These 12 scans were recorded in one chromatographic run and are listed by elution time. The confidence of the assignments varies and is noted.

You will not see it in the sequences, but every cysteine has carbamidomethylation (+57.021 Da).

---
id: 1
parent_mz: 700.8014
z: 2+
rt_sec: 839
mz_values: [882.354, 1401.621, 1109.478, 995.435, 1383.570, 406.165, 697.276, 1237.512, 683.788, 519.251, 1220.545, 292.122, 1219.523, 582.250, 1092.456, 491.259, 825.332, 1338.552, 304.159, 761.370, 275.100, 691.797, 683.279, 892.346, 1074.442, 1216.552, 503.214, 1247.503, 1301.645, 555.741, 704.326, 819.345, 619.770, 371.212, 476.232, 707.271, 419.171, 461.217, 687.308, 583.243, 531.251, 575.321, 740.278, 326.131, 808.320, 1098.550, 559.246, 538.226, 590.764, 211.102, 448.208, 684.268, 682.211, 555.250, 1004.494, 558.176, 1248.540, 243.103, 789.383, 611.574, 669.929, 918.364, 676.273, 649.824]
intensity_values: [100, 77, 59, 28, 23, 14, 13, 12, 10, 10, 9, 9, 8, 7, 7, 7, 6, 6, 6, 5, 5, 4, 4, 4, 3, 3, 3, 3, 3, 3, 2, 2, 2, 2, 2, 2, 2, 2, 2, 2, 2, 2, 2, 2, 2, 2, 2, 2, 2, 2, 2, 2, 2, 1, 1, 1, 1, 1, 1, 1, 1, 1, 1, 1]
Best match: YQNLGQDYDER - 0.99
Elemental formula: C59H85N17O23
Specificity: one end was not made by the enzyme
Residues whose order the peaks leave open: Y8-D9, E10-R11
Marked peaks: 882.354 = y7, 1109.478 = y9, 995.435 = y8, 406.165 = b3, 697.276 = y5, 1237.512 = y10, 519.251 = b4, 292.122 = b2, 1219.523 = y10-18, 582.250 = y4, 1092.456 = y9-17, 491.259 = a4, 825.332 = y6, 304.159 = y2, 275.100 = b2-17, 691.797 = prec-18(2+), 704.326 = b6, 819.345 = b7, 687.308 = b6-17, 808.320 = y6-17, 559.246 = b5-17, 555.250 = y9(2+)

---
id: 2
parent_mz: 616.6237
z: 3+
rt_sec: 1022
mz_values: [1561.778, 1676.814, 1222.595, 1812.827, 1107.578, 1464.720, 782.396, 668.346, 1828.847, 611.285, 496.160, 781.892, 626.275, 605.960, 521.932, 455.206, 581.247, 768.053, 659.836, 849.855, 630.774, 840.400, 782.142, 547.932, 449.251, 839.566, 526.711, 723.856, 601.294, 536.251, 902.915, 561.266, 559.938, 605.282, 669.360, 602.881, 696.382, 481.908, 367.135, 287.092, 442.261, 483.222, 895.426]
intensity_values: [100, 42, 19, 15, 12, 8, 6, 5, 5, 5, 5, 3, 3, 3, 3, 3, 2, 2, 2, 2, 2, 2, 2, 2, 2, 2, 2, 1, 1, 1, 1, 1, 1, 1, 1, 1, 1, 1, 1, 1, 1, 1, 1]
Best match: GNDPELDPDRAPEPPTK - 0.90
Elemental formula: C78H122N22O30
Specificity: one end was not made by the enzyme
Residues whose order the peaks leave open: G1-N2, P8-E13, P14-K17
Marked peaks: 1561.778 = y14, 1676.814 = y15, 1222.595 = y11, 1107.578 = y10, 1464.720 = y13, 668.346 = y12(2+), 496.160 = b5-17, 626.275 = b6, 659.836 = y12-17(2+), 630.774 = b12-17(2+), 723.856 = y13-18(2+), 442.261 = y4

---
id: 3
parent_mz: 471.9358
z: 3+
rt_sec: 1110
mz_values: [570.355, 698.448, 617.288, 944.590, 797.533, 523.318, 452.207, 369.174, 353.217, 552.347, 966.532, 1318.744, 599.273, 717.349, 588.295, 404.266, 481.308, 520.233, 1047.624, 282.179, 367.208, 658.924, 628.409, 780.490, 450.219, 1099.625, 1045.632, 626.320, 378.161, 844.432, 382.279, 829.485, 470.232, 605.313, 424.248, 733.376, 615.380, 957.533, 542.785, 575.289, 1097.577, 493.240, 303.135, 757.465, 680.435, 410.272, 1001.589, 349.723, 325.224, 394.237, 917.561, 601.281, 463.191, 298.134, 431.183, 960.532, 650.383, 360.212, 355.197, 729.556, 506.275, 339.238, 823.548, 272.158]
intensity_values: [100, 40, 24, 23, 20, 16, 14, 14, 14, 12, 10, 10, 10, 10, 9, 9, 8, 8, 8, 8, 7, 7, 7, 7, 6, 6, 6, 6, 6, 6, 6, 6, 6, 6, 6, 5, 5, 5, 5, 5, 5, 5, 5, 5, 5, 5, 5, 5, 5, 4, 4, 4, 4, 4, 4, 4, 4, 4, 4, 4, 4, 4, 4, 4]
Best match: PAAETFVKPAIAAK - 0.90
Elemental formula: C66H108N16O18
Residues whose order the peaks leave open: P1-E4, P9-K14
Marked peaks: 570.355 = y6, 698.448 = y7, 617.288 = b6, 944.590 = y9, 797.533 = y8, 523.318 = y10(2+), 452.207 = b5-18, 369.174 = b4, 353.217 = internal-PAIA, 599.273 = b6-18, 282.179 = internal-PAI, 780.490 = y8-17, 1045.632 = y10, 378.161 = internal-ETF, 410.272 = internal-KPAI, 349.723 = y7(2+), 272.158 = y3-17

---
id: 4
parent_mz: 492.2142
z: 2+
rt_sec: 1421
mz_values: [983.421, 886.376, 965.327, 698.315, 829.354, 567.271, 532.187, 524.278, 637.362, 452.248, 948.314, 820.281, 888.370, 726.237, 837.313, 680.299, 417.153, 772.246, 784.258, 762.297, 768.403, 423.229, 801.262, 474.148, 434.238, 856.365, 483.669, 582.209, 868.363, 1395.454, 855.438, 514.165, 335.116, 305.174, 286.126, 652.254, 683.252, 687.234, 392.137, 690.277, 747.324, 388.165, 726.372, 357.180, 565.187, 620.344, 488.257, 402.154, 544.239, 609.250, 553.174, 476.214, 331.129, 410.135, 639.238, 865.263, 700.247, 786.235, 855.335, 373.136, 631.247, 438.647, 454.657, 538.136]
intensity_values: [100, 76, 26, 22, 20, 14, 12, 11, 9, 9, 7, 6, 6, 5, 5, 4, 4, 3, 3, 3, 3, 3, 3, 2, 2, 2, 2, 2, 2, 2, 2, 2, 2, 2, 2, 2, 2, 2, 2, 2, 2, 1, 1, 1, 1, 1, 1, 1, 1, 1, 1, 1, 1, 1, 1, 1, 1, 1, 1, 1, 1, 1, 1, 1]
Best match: PGMMDFTGK - 0.99
Elemental formula: C42H66N10O13S2
Residues whose order the peaks leave open: F6-K9
Marked peaks: 983.421 = prec, 886.376 = y8, 698.315 = y6, 829.354 = y7, 567.271 = y5, 532.187 = b5, 452.248 = y4, 680.299 = y6-18, 762.297 = b7-18, 434.238 = y4-18, 868.363 = y8-18

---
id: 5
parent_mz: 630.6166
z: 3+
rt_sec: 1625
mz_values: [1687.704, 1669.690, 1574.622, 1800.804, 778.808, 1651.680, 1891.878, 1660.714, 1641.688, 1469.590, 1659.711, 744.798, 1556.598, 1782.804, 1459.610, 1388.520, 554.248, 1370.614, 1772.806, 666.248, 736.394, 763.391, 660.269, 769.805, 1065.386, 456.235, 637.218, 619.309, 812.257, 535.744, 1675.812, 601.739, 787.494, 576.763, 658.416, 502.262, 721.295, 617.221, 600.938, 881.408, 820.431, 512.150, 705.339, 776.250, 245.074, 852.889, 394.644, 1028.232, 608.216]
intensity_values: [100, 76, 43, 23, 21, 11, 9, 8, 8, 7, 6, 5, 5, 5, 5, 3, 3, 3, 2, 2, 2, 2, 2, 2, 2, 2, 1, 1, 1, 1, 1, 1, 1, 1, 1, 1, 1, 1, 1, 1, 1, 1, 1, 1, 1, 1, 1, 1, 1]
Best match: no reliable match

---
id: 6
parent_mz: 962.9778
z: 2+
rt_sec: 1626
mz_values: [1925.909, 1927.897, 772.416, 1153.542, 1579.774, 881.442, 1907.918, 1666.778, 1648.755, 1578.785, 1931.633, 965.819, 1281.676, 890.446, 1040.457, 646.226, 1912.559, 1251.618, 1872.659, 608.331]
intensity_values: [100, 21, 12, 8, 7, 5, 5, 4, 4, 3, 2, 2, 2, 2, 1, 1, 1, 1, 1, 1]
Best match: TQAEAVHTSDIPTQVSLQ - 0.60
Marked peaks: 772.416 = y7, 1153.542 = b11, 881.442 = b17-17(2+), 1648.755 = b16-17, 1578.785 = b15, 1040.457 = b10

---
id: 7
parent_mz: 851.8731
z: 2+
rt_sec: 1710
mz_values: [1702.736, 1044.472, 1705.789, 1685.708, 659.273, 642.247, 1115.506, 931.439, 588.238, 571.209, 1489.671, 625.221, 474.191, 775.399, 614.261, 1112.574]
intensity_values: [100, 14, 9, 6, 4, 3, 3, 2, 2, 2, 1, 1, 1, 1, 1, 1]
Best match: PDFNNAPWQEDVDR - 0.60
Marked peaks: 1702.736 = prec, 1044.472 = y8, 659.273 = b6, 642.247 = b6-17, 1115.506 = y9, 588.238 = b5, 571.209 = b5-17, 474.191 = b4

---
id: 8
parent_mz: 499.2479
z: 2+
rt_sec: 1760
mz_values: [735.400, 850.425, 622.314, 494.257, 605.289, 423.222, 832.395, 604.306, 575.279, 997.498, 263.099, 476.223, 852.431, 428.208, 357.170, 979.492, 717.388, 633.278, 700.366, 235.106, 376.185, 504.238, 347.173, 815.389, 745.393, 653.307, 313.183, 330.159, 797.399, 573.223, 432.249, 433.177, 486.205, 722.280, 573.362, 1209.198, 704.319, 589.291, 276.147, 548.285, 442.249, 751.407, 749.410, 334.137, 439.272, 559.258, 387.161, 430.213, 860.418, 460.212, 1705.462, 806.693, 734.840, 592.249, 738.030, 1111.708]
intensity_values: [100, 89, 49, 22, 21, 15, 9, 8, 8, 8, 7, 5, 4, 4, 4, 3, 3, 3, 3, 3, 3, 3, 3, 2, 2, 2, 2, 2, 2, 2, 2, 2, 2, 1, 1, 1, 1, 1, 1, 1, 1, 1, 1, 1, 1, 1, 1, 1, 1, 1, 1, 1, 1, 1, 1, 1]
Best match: FDIQAFEK - 0.99
Elemental formula: C47H68N10O14
Specificity: one end was not made by the enzyme
Residues whose order the peaks leave open: F6-K8
Marked peaks: 735.400 = y6, 850.425 = y7, 622.314 = y5, 494.257 = y4, 605.289 = y5-17, 423.222 = y3, 604.306 = y5-18, 575.279 = b5, 997.498 = prec, 263.099 = b2, 428.208 = internal-DIQA, 717.388 = y6-18, 235.106 = a2, 376.185 = b3, 504.238 = b4, 313.183 = internal-IQA

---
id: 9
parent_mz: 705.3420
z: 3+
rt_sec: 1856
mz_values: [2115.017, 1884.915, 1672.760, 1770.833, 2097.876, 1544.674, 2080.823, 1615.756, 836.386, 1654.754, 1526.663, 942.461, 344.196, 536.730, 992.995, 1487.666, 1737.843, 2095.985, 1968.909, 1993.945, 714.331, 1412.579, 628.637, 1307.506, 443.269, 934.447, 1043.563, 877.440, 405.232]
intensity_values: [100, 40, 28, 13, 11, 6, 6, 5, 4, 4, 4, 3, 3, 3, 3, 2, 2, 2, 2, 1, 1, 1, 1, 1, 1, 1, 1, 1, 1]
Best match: MVLVGAGGVPHQQLVDLAEK and an iron(III) ion in place of three protons (+52.911 Da), position not fixed by the fragments - 0.40
Marked peaks: 1770.833 = y17, 836.386 = y16(2+), 1654.754 = b16, 942.461 = y18(2+), 344.196 = b3, 443.269 = b4

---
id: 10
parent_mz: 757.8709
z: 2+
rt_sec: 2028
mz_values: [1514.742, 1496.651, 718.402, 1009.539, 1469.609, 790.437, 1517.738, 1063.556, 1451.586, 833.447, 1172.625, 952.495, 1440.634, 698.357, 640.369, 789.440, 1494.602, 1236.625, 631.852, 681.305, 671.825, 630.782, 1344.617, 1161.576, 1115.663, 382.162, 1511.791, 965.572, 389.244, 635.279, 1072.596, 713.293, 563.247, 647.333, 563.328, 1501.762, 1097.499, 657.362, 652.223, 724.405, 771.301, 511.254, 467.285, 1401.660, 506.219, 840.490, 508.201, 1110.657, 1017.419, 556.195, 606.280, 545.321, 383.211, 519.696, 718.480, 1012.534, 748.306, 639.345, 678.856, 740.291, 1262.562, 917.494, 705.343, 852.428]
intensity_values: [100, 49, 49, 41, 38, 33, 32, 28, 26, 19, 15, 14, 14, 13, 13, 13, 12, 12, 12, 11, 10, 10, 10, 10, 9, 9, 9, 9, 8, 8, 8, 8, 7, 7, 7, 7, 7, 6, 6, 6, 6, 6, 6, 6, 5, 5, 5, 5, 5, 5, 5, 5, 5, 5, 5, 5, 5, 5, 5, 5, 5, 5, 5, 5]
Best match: GLGDYGYASELLTR - 0.85
Elemental formula: C67H103N17O23
Specificity: one end was not made by the enzyme
Residues whose order the peaks leave open: G1-L2, G3-Y5, S9-L11, L12-R14
Marked peaks: 1514.742 = prec, 718.402 = y6, 1009.539 = y9, 952.495 = y8, 789.440 = y7, 1344.617 = y12, 389.244 = y3, 563.247 = b6, 506.219 = b5

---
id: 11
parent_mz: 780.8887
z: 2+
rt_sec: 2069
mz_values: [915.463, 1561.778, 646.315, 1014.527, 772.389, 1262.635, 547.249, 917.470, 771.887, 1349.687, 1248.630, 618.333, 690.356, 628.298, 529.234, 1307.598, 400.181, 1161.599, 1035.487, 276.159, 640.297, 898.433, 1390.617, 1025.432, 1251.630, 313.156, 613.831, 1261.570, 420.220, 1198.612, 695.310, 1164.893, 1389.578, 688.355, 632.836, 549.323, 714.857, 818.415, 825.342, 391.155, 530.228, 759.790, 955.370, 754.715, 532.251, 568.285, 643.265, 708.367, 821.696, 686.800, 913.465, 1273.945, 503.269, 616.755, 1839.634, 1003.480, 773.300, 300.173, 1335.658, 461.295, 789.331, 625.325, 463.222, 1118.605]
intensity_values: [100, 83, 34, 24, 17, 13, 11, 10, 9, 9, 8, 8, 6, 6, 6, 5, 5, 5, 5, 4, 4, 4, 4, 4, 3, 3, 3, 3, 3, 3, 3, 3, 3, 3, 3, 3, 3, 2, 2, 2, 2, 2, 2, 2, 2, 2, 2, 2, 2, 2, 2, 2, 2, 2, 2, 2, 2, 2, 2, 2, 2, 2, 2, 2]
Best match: PNTSFVPGAWLDTR - 0.99
Elemental formula: C71H105N19O21
Residues whose order the peaks leave open: P1-N2, G8-A9, W10-R14
Marked peaks: 915.463 = y8, 646.315 = b6, 1014.527 = y9, 772.389 = prec-17(2+), 547.249 = b5, 771.887 = prec-18(2+), 1349.687 = y12, 1248.630 = y11, 690.356 = y5, 628.298 = b6-18, 529.234 = b5-18, 400.181 = b4, 1161.599 = y10, 898.433 = y8-17, 313.156 = b3, 818.415 = y7, 530.228 = b5-17

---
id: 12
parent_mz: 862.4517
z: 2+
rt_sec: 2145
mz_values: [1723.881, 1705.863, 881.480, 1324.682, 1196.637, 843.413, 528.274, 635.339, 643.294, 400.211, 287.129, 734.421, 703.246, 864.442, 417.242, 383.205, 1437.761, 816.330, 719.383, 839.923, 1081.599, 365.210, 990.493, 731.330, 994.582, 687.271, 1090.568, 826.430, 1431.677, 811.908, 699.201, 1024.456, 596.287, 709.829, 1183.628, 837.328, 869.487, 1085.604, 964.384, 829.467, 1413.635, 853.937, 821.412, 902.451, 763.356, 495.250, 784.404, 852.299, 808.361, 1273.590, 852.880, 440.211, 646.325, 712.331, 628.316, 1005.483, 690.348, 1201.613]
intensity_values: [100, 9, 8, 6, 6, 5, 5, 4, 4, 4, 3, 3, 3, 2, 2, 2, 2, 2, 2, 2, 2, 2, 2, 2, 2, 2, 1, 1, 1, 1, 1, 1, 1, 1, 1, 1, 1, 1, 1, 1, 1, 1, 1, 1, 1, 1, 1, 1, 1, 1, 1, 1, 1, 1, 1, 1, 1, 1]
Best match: TGGALQDSLFVNGVAFK - 0.99
Elemental formula: C78H122N20O24
Specificity: one end was not made by the enzyme
Residues whose order the peaks leave open: T1-A4, N12-V14, A15-K17
Marked peaks: 1723.881 = prec, 881.480 = y8, 1324.682 = y12, 1196.637 = y11, 843.413 = b9, 528.274 = b6, 635.339 = y6, 643.294 = b7, 400.211 = b5, 287.129 = b4, 734.421 = y7, 864.442 = y8-17, 1437.761 = y13, 719.383 = y13(2+), 1081.599 = y10, 365.210 = y3, 990.493 = b10, 994.582 = y9, 853.937 = prec-17(2+), 712.331 = b8-18

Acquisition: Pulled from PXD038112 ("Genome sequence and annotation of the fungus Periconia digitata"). Biological source: Periconia digitata. The sample: strain: Y3 (CNCM I-4278); material: mycelium. The proteins were cleaved with trypsin. Instrument used: timsTOF Pro.